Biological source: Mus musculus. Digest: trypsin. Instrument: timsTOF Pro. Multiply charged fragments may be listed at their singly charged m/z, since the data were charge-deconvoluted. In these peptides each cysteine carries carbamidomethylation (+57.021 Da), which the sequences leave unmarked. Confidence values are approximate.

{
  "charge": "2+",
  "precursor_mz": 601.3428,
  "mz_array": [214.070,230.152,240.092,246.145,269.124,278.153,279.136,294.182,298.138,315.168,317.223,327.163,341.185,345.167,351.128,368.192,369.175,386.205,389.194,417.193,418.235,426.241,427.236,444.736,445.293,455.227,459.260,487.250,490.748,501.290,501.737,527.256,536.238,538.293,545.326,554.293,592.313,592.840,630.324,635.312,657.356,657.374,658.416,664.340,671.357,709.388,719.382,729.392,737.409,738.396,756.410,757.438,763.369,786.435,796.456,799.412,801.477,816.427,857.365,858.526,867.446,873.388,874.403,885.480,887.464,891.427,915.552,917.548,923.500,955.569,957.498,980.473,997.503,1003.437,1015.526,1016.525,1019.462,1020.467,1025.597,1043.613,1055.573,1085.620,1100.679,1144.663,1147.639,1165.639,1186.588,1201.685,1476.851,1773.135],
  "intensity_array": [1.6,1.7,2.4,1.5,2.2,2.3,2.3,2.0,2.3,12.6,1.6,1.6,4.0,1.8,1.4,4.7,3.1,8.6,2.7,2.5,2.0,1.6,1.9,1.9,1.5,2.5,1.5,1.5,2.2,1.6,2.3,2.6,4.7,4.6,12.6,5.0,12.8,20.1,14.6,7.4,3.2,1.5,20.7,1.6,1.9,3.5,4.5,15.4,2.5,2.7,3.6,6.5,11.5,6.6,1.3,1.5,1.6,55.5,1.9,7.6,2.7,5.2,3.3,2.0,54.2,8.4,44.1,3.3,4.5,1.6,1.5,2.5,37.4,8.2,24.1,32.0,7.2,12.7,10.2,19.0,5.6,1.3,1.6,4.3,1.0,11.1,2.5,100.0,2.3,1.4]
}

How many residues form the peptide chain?
The peptide has 11 residues.

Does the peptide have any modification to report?
Yes, the peptide carries lactylation on K5.

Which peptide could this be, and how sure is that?
GTQGK[+72.0211]IVEAVK (high, 90%)

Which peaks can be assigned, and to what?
[(269.124, "b3-H2O"), (317.223, "y3"), (386.205, "QGK[+72.0211] internal"), (487.250, "TQGK[+72.0211] internal"), (527.256, "b5-NH3"), (545.326, "y5"), (592.840, "precursor-NH3²⁺"), (657.356, "b6"), (658.416, "y6"), (858.526, "y7"), (867.446, "b8-H2O"), (885.480, "b8"), (915.552, "y8"), (1025.597, "y9-H2O"), (1043.613, "y9"), (1055.573, "b10"), (1144.663, "y10"), (1201.685, "precursor")]

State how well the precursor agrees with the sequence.
Expected m/z 601.3430; deviation -0.3 ppm.

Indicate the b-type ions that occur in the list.
b6, b8 and b10.

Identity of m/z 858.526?
The signal at m/z 858.526 corresponds to y7, namely the last 7 residues (KIVEAVK), charge 1+.

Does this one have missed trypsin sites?
Missed cleavages: none.